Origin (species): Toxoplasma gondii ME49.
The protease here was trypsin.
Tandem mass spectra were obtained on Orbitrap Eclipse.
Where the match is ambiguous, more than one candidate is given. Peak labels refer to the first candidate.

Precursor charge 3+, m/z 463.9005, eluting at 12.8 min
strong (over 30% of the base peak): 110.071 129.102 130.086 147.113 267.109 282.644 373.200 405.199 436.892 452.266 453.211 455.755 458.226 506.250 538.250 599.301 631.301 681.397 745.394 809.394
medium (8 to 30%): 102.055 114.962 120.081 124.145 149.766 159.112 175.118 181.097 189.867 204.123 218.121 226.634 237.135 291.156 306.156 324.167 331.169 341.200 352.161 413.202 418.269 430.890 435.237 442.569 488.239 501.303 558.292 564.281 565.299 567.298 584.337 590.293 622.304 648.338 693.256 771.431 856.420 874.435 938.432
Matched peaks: y1 +K = 147.113, y3^2 +GL = 159.112, y4 +T = 418.269, y5 +M[Oxidation] = 565.299, y7 +PM[Oxidation] = 809.394, y7^2 = 405.199, y8 +E = 938.432, y9^2 +H = 538.250, y11^2 +SV = 631.301, b4 = 452.266, b4^2 = 226.634, b5^2 +E = 291.156, b7^2 +PM[Oxidation] = 413.202, b11^2 = 622.304, y1-H2O = 129.102, y1-NH3 = 130.086, y5-CH4SO = 501.303, y6-CH4SO = 648.338, y7-CH4SO = 745.394, y7-CH4SO^2 = 373.200, y8-CH4SO = 874.435, y9-CH4SO^2 = 506.250, y11-CH4SO^2 = 599.301, b4-NH3 = 435.237, b4-NH3^2 = 218.121, b5-NH3 = 564.281, b5-NH3^2 = 282.644, b6-NH3^2 = 331.169, precursor-CH4SO^3 = 442.569, precursor-NH3^3 = 458.226, internal VH = 237.135, internal HE = 267.109, internal SVH-H2O = 306.156, internal SVH = 324.167, internal SVHE = 453.211, imm(E) = 102.055, imm(H) = 110.071
Candidates: {"KSVHEPM[Oxidation]M[Oxidation]TGLK": "99%"}
Modified residues: oxidation on M7 and oxidation on M8 | Formula: C58H100N16O19S2 | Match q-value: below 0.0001 | Source protein: ATP synthase subunit alpha (TGME49_204400, S8F8X7) | Taxon: Toxoplasma gondii | Order not fixed by the main ion series: S2-V3, P6-M7, G10-L11